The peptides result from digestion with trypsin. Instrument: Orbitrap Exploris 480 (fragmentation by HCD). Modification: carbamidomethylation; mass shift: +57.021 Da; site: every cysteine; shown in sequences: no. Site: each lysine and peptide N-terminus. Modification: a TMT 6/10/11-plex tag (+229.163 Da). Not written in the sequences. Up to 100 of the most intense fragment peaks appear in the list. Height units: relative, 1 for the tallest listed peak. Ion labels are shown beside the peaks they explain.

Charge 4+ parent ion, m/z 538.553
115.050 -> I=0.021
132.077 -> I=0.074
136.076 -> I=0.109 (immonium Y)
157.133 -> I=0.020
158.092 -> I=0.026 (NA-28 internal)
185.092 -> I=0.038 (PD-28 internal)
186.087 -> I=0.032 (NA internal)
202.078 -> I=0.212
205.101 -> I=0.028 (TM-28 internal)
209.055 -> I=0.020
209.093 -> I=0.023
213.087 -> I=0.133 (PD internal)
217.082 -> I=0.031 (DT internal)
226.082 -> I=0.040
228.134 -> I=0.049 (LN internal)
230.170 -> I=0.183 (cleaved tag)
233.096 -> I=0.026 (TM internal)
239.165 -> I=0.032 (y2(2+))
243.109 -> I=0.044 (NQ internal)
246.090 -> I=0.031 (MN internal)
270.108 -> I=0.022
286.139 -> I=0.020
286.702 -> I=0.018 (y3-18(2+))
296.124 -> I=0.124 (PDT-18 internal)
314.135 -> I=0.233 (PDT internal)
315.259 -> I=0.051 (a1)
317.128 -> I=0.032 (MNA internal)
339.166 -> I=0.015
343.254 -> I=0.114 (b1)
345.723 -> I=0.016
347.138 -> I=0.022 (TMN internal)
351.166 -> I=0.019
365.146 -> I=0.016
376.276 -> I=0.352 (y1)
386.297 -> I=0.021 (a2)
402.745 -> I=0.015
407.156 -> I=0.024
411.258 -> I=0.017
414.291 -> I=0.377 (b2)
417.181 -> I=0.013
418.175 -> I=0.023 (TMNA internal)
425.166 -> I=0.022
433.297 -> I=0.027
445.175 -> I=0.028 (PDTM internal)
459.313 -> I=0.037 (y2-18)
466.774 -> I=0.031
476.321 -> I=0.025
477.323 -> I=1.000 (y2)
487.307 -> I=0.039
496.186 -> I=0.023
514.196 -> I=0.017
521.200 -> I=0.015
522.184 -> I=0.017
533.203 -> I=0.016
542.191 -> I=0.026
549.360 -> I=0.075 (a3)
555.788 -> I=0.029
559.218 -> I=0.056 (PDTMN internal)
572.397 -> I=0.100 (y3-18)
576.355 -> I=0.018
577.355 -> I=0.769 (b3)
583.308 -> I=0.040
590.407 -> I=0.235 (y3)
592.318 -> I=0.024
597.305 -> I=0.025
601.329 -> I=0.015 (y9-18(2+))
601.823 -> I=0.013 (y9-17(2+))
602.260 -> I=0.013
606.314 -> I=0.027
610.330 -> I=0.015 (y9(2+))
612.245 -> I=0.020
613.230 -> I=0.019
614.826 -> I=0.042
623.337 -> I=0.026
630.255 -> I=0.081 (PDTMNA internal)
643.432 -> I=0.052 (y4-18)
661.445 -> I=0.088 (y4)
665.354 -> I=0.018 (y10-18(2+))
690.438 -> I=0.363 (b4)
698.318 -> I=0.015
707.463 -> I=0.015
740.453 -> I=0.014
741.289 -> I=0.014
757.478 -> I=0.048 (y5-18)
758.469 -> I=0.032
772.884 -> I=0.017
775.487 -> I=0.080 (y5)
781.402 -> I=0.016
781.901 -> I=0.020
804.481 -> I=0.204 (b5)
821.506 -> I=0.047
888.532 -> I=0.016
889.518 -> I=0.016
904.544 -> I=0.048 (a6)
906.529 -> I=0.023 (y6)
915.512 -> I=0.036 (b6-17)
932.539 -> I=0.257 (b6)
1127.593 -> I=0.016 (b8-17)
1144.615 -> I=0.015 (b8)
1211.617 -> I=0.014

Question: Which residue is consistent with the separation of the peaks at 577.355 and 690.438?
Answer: The spacing comes out at 113.083. That corresponds to leucine or isoleucine (L/I), residue mass 113.084.

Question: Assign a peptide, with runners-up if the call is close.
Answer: IAYLNQPDTMNALTK
Conf.: 99%
Other contenders: none in contention

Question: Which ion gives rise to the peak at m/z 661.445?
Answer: m/z 661.445 corresponds to y4, i.e. the last 4 residues (ALTK), charge 1+.

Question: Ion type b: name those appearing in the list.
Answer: b1, b2, b3, b4, b5, b6 and b8.

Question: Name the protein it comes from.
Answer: Enoyl-CoA hydratase (EU348_20050, A0A411DSP0, Chryseobacterium indologenes), residues 17 to 31 (other genes whose proteins hold it: 2).

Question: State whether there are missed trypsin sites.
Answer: Missed sites: 0.